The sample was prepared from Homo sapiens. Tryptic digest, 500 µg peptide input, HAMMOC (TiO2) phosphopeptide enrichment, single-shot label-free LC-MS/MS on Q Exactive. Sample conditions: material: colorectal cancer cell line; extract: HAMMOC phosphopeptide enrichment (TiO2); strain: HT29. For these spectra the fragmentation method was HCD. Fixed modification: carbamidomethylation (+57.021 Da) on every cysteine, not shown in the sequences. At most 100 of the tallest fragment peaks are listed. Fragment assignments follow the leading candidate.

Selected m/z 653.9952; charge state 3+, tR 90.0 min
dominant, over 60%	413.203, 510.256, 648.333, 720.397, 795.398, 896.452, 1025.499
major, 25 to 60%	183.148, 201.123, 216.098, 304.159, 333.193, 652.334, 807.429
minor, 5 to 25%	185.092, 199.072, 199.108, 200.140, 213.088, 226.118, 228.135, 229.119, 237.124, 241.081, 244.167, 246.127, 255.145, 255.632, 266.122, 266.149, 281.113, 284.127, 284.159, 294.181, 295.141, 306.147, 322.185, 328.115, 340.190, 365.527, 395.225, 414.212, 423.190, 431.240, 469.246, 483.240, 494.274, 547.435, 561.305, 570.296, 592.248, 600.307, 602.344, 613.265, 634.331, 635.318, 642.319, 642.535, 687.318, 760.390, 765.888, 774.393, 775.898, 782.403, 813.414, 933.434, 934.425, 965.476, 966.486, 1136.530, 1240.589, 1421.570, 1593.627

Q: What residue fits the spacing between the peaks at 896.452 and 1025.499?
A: The distance between the peaks is 129.047, which fits the residue mass of glutamate (E), 129.043.

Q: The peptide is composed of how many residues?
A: Residues: 17.

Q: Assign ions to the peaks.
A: 333.193 [y2]; 561.305 [y4]; 648.333 [y5]; 795.398 [y6]; 896.452 [y7]; 1025.499 [y8]; 1240.589 [y10]; 774.393 [y13++]; 185.092 [b2]; 284.159 [b3]; 413.203 [b4]; 510.256 [b5]; 720.397 [b7]; 807.429 [b8]; 1136.530 [y9-NH3]; 765.888 [y13-NH3++]; 266.149 [b3-H2O]; 201.123 [internal-LS]; 216.098 [internal-SQ]; 229.119 [internal-VE]; 652.334 [internal-PPLSQE]

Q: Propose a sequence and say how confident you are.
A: PSVEPPLSQETFSDLWK
Match confidence: 0.99

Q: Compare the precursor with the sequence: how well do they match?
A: The expected m/z is 653.9948, making the error +0.6 ppm.

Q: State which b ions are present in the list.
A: b2, b3, b4, b5, b7 and b8.

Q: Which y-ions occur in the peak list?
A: y2, y4, y5, y6, y7, y8, y10 and y13.

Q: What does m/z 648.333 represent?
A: The signal at m/z 648.333 corresponds to y5, namely the last 5 residues (SDLWK), charge 1+.